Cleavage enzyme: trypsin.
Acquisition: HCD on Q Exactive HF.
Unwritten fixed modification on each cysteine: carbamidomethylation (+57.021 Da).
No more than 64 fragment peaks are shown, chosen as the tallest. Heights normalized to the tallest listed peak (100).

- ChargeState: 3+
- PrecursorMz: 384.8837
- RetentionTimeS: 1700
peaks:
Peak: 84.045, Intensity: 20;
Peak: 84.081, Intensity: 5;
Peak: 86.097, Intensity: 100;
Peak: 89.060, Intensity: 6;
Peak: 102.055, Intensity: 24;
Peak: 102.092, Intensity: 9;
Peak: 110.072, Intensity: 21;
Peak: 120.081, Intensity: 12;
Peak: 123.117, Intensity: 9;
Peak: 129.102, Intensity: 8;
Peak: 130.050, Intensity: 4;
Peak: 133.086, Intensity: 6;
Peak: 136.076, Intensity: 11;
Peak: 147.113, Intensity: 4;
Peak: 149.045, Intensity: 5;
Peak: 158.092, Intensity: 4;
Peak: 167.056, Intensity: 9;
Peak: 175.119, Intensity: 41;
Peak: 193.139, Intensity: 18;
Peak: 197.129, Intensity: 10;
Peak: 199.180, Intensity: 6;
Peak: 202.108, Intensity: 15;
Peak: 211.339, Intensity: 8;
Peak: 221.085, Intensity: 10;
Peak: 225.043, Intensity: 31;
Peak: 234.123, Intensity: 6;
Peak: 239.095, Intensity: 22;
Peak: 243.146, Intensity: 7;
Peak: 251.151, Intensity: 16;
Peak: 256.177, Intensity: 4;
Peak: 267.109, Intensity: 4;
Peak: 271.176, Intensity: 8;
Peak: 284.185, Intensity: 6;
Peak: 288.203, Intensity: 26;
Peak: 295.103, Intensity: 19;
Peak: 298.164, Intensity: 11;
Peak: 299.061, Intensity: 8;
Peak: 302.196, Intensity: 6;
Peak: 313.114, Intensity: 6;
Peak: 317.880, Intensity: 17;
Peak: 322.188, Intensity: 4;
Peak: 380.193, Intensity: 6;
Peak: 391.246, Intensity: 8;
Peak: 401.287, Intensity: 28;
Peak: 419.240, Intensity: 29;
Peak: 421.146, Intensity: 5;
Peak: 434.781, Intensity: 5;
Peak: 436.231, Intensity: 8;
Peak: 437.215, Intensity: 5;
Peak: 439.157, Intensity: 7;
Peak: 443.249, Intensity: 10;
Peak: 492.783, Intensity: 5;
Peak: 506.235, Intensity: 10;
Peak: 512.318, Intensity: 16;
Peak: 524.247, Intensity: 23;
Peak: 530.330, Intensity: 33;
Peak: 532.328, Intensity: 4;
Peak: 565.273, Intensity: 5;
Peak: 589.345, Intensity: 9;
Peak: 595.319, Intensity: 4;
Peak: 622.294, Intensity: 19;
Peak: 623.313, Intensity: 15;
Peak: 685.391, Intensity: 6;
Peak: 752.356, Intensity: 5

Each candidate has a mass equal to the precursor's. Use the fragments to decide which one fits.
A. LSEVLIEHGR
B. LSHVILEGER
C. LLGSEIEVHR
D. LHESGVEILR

D, namely LHESGVEILR. Counting the matched b and y ions gives 1 for A, 1 for B, 1 for C and 9 for D.

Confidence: 0.99
Assignments: 84.045 (imm E-18), 86.097 (imm L/I), 102.055 (imm E), 110.072 (imm H), 158.092 (y1-17), 175.119 (y1), 251.151 (b2), 267.109 (internal HE), 271.176 (y2-17), 288.203 (y2), 380.193 (b3), 401.287 (y3), 506.235 (b5-18), 512.318 (y4-18), 524.247 (b5), 530.330 (y4), 595.319 (a6), 623.313 (b6), 752.356 (b7)